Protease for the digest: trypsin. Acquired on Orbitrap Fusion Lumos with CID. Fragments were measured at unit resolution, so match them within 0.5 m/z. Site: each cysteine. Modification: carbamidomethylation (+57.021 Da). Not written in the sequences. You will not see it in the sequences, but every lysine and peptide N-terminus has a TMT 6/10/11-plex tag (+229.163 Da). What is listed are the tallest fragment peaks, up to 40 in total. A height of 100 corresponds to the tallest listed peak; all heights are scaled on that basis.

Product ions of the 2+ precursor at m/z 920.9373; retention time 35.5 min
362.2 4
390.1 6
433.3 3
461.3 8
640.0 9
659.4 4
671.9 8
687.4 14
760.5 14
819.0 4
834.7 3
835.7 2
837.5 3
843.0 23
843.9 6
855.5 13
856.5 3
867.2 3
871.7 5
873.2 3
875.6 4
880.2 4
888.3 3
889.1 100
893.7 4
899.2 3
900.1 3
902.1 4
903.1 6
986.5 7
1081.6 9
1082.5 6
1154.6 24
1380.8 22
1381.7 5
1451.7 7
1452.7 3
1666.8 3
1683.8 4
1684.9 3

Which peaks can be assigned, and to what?
y7 760.5, y9 986.5, y11 1154.6, y13 1380.8, y14 1451.7, b1 390.1, b2 461.3, b4 687.4, b6 855.5, b8 1081.6, b14 1666.8, b6-H2O 837.5, a1 362.2, a2 433.3, a4 659.4, b6 isotope 856.5, b8 isotope 1082.5, y13 isotope 1381.7, y14 isotope 1452.7

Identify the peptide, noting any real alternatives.
CAPEPAPEGPSQSER [99%]